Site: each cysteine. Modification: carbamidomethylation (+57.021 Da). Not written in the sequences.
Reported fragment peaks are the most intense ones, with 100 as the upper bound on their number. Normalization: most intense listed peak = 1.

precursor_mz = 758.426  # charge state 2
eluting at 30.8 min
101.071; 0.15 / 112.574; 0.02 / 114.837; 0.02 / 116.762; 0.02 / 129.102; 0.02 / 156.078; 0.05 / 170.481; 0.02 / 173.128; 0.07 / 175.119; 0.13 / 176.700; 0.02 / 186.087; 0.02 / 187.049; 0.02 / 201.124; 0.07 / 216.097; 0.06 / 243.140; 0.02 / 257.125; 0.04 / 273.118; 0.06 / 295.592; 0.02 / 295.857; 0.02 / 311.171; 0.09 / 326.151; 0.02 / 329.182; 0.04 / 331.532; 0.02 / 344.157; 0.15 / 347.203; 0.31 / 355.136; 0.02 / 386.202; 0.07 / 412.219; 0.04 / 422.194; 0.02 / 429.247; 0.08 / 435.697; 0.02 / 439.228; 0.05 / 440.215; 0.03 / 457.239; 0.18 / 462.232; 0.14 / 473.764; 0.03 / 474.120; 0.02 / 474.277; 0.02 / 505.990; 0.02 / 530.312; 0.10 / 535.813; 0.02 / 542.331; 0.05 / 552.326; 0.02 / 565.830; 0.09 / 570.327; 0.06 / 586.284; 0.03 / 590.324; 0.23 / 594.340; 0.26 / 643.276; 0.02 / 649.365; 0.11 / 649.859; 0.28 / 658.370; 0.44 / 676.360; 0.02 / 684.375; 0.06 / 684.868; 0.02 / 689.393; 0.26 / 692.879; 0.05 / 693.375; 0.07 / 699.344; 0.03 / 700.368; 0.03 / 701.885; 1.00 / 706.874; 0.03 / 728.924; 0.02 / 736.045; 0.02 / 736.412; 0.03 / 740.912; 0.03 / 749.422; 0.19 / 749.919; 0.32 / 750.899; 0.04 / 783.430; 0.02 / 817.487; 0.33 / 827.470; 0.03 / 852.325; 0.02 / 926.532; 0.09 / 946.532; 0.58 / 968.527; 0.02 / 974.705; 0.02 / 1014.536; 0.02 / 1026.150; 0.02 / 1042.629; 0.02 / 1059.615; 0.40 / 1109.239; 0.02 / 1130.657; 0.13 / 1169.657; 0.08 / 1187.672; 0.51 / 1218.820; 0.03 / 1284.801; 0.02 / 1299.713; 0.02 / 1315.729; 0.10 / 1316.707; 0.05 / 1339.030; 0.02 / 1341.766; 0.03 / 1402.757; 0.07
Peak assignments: 175.119: y(1), 347.203: y(3), 462.232: y(4), 590.324: y(5), 689.393: y(6), 817.487: y(7), 946.532: y(8), 473.764: y(8)++, 1059.615: y(9), 530.312: y(9)++, 1130.657: y(10), 565.830: y(10)++, 1187.672: y(11), 594.340: y(11)++, 1315.729: y(12), 658.370: y(12)++, 1402.757: y(13), 701.885: y(13)++, 201.124: b(2), 329.182: b(3), 386.202: b(4), 457.239: b(5), 570.327: b(6), 827.470: b(8), 926.532: b(9), 1169.657: b(11), 649.365: y(12)-H2O++, 649.859: y(12)-NH3++, 692.879: y(13)-H2O++, 693.375: y(13)-NH3++, 311.171: b(3)-H2O, 439.228: b(5)-H2O, 440.215: b(5)-NH3, 173.128: a(2), 429.247: a(5), 542.331: a(6), 749.422: p-H2O++, 749.919: p-NH3++, 186.087: internal QG, 216.097: internal SQ, 257.125: internal QGA, 273.118: internal SQG, 344.157: internal SQGA, 101.071: Q immonium
Proposed sequence: ISQGAIEKVKDATR
Probability correct: 99%
Close rivals: nothing close
Modifications: none; Bond coverage: 12 of 13; Source protein: Carbamoyl-phosphate synthase [ammonia], mitochondrial (CPS1, P31327); Residues: 1215-1228; Species: Homo sapiens; Neutral mass: 1514.837 Da

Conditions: Species of origin: Homo sapiens. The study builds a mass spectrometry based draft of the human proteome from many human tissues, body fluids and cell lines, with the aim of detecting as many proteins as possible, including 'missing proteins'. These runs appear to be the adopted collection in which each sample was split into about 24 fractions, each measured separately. Fragmentation used: HCD.